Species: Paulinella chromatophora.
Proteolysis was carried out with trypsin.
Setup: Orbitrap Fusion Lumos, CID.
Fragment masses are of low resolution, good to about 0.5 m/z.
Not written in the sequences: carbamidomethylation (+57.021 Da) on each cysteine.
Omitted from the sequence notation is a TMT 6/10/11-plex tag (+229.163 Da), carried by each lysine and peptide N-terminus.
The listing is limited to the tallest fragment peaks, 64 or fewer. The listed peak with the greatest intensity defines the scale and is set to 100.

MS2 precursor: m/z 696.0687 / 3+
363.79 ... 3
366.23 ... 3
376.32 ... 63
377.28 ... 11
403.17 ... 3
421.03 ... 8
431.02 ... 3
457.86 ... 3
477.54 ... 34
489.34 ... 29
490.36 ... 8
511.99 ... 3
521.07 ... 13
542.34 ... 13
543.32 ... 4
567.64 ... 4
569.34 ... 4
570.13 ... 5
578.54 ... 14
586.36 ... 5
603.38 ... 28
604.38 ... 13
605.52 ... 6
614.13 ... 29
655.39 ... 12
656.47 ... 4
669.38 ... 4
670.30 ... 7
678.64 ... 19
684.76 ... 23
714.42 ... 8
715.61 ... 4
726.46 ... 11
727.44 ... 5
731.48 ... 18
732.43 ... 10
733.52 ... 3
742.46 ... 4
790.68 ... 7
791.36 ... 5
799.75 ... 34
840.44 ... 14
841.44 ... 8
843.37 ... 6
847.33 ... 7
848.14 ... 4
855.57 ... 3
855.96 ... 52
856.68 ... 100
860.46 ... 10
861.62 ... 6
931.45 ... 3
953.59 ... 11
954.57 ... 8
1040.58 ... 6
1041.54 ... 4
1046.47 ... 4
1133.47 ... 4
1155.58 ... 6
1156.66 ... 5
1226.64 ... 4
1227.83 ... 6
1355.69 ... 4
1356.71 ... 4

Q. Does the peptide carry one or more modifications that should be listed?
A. Modifications to report: none.

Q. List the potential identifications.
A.
1) QAILANLSDAEQNLK (near certain)

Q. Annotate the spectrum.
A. 376.32 = y1; 489.34 = y2; 603.38 = y3; 731.48 = y4; 366.23 = y4^2; 860.46 = y5; 931.45 = y6; 1046.47 = y7; 542.34 = b3; 655.39 = b4; 726.46 = b5; 840.44 = b6; 953.59 = b7; 477.54 = b7^2; 1040.58 = b8; 521.07 = b8^2; 1155.58 = b9; 578.54 = b9^2; 1226.64 = b10; 614.13 = b10^2; 1355.69 = b11; 678.64 = b11^2; 742.46 = b12^2; 799.75 = b13^2; 855.96 = b14^2; 586.36 = y3-17; 714.42 = y4-17; 569.34 = b9-18^2; 669.38 = b11-18^2; 377.28 = y1+i; 490.36 = y2+i; 543.32 = b3+i; 604.38 = y3+i; 656.47 = b4+i; 715.61 = y4-17+i; 727.44 = b5+i; 732.43 = y4+i; 841.44 = b6+i; 861.62 = y5+i; 954.57 = b7+i; 1041.54 = b8+i; 1156.66 = b9+i; 1356.71 = b11+i

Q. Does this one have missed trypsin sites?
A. Missed sites: 0.

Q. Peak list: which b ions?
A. b3, b4, b5, b6, b7, b8, b9, b10, b11, b12, b13 and b14.

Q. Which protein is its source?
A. ATP synthase subunit b, organellar chromatophore (atpF, B1X3Y4), residues 53 to 67.

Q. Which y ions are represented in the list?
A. y1, y2, y3, y4, y5, y6 and y7.